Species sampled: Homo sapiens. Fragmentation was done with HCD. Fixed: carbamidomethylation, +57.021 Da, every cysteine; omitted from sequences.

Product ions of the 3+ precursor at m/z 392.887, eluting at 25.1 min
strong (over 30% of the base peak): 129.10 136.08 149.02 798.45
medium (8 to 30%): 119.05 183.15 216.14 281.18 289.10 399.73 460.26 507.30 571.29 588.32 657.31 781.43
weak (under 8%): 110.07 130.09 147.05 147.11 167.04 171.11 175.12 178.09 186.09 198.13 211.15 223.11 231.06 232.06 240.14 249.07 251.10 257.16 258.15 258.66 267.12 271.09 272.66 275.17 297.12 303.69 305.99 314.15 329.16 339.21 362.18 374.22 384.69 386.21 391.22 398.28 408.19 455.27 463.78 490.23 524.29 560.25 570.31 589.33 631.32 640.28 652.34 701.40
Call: YSKPIQGQQK (prob. 99%)
Modified residues: none
Molecular formula: C52H85N15O16
Backbone bonds with an ion: 8 of 9
Taxon: Homo sapiens
Residues the ladder does not order: G7-Q8
Labelled peaks: immonium Y 136.08 | y1-H2O 129.10 | y7 798.45 | y4 460.26 | y7 2+ 399.73 | y5-NH3 571.29 | internal SK 216.14 | y5 588.32 | y7-NH3 781.43 | internal PI-CO 183.15 | y9 2+ 507.30 | y6 701.40 | y2-NH3 258.15 | a2 223.11 | y8 2+ 463.78 | y7-NH3 2+ 391.22 | internal SK-H2O 198.13 | internal PIQ 339.21 | y1 147.11 | internal QGQ 314.15 | y2-H2O 257.16 | internal PI 211.15 | y2 275.17 | y3-NH3 386.21 | internal QG 186.09 | b3-NH3 362.18 | internal PIQGQ 524.29 | y1-NH3 130.09 | b2 251.10 | internal PIQGQQ 652.34 | y8-NH3 2+ 455.27